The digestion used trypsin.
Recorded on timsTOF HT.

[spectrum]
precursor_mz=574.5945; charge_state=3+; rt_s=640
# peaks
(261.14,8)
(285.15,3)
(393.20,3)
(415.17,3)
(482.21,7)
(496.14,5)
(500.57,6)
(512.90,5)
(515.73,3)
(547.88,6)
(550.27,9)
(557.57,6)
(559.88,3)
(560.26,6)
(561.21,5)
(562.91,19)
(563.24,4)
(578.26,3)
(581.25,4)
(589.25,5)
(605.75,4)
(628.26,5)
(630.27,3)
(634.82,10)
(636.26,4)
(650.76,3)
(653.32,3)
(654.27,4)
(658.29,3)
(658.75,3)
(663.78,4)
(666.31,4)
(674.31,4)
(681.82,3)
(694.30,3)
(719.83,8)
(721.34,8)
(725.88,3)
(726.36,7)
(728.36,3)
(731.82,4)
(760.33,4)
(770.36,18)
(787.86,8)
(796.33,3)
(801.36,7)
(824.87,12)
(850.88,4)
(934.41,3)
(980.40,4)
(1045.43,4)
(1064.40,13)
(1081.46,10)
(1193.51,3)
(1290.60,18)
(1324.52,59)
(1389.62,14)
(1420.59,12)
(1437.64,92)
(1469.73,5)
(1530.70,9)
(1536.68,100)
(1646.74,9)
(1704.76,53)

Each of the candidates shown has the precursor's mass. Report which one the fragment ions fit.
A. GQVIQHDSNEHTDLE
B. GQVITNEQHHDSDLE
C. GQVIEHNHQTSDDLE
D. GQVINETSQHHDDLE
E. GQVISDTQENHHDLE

D, GQVINETSQHHDDLE. Matched fragment ions of the b and y series: 5 for A, 6 for B, 5 for C, 9 for D and 5 for E.

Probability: 99%
Ion assignments: [(261.14, "y2"), (512.90, "y13 3+"), (605.75, "y10 2+"), (628.26, "y5"), (654.27, "y11-NH3 2+"), (760.33, "y13-NH3 2+"), (787.86, "b14 2+"), (980.40, "y8"), (1064.40, "y9-NH3"), (1081.46, "y9"), (1324.52, "y11"), (1420.59, "y12-NH3"), (1437.64, "y12"), (1536.68, "y13"), (1646.74, "y14-H2O")]